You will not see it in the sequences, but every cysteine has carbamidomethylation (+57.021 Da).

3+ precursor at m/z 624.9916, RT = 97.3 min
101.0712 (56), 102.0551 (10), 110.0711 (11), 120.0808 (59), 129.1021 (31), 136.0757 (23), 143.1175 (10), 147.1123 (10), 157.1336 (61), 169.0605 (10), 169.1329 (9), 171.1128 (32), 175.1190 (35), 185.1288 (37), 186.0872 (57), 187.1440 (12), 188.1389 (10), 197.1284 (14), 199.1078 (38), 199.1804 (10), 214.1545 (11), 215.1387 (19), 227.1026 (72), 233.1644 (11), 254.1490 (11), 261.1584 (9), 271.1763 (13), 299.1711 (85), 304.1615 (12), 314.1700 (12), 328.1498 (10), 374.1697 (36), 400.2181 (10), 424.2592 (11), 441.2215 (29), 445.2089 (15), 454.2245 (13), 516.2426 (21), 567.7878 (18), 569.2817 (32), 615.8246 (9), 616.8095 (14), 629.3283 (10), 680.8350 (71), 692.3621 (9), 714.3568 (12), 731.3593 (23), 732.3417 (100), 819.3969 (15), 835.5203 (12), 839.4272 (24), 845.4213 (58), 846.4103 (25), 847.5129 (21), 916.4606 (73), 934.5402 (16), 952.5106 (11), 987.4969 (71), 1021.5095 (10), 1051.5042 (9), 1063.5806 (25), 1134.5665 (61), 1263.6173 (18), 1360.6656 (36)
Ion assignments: 175.12 [y1 +R], 304.16 [y2 +E], 441.22 [y3 +H], 569.28 [y4 +Q], 732.34 [y5 +Y], 845.42 [y6 +L], 916.46 [y7 +A], 987.50 [y8 +A], 1134.57 [y9 +F], 567.79 [y9²⁺], 1263.62 [y10 +E], 1360.67 [y11 +P], 680.84 [y11²⁺], 731.36 [y12²⁺ +T], 171.11 [b2 +LG], 299.17 [b3 +Q], 143.12 [a2], 271.18 [a3], 157.13 [internal-AL-CO], 185.13 [internal-AL], 186.09 [internal-GQ], 187.14 [internal-LT-CO], 197.13 [internal-LT-H2O], 199.11 [internal-TP], 215.14 [internal-LT], 227.10 [internal-PE], 328.15 [internal-TPE], 374.17 [internal-PEF], 400.22 [internal-GQLT], 445.21 [internal-PEFA], 516.24 [internal-PEFAA], 629.33 [internal-PEFAAL], 101.07 [Q immonium], 102.06 [E immonium], 110.07 [H immonium], 120.08 [F immonium], 136.08 [Y immonium]
Match: LGQLTPEFAALYQHER
Est. probability: 0.99
Chemical formula: C85H129N23O25
Calculated mass: 1871.9530 Da
Matched intensity: 79%
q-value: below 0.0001
Stretches of unproven order: L1-G2

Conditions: This one is from Dreissena rostriformis bugensis. Conditions of this sample: material: digestive gland. The digest was prepared with trypsin. Spectra from Q Exactive HF-X.